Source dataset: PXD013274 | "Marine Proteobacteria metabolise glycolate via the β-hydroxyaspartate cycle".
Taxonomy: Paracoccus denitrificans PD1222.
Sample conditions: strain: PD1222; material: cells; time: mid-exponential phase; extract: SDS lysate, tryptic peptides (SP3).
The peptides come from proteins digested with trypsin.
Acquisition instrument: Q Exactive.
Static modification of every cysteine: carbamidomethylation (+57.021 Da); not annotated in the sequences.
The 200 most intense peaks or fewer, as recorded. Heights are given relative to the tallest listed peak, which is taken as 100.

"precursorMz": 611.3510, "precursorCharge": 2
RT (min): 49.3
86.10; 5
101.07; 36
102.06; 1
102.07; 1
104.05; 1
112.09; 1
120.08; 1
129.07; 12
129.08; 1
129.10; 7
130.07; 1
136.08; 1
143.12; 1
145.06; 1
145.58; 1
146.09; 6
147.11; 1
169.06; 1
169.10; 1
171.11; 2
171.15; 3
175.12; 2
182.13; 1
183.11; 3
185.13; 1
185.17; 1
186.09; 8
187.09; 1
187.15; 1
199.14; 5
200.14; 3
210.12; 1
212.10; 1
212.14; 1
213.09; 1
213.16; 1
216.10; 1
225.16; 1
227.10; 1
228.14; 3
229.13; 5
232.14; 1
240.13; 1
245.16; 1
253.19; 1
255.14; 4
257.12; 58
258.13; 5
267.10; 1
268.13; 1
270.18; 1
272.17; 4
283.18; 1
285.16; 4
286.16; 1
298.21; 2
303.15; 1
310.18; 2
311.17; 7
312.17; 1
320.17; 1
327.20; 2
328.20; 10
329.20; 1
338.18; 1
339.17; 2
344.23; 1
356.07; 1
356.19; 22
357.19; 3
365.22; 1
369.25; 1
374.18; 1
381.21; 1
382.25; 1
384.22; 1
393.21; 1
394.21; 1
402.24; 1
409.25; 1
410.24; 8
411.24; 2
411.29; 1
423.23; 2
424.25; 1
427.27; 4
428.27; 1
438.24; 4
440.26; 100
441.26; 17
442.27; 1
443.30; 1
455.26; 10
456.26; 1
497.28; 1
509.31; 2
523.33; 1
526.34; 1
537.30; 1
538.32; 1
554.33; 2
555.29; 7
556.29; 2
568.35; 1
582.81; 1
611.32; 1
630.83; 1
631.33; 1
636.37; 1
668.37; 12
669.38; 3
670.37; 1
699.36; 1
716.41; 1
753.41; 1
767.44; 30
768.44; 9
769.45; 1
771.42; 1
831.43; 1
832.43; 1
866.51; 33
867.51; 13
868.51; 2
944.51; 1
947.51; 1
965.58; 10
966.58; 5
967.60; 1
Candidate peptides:
* AGQVVVLDPAPR [99%]
Formula: C54H92N16O16
Precursor error: -0.2 ppm
Explained intensity: 86%
Measured neutral mass: 1220.687 Da
Ion assignments:
86.10,imm L/I
101.07,a2
102.07,a2 M+1
112.09,imm R-NH3
129.07,b2
130.07,b2 M+1
169.10,internal PA
171.15,internal VV-CO
175.12,y1
185.17,internal VL-CO
186.09,internal GQ
187.09,internal GQ M+1
199.14,internal VV
200.14,internal QV-CO
213.09,internal DP
213.16,internal VL
228.14,internal QV
229.13,a3
255.14,y2-NH3
257.12,b3
258.13,b3 M+1
272.17,y2
285.16,internal GQV
286.16,internal GQV M+1
298.21,internal VVV
327.20,internal QVV
328.20,a4
329.20,a4 M+1
338.18,b4-H2O
339.17,b4-NH3
356.19,b4
357.19,b4 M+1
384.22,y7++
411.29,internal VVVL
423.23,y4-NH3
427.27,a5
428.27,a5 M+1
438.24,b5-NH3
440.26,y4
441.26,y4 M+1
442.27,y4 M+2
455.26,b5
456.26,b5 M+1
526.34,a6
537.30,b6-NH3
538.32,y10-H2O++
554.33,b6
555.29,y5
668.37,y6
669.38,y6 M+1
767.44,y7
768.44,y7 M+1
769.45,y7 M+2
866.51,y8
867.51,y8 M+1
868.51,y8 M+2
965.58,y9
966.58,y9 M+1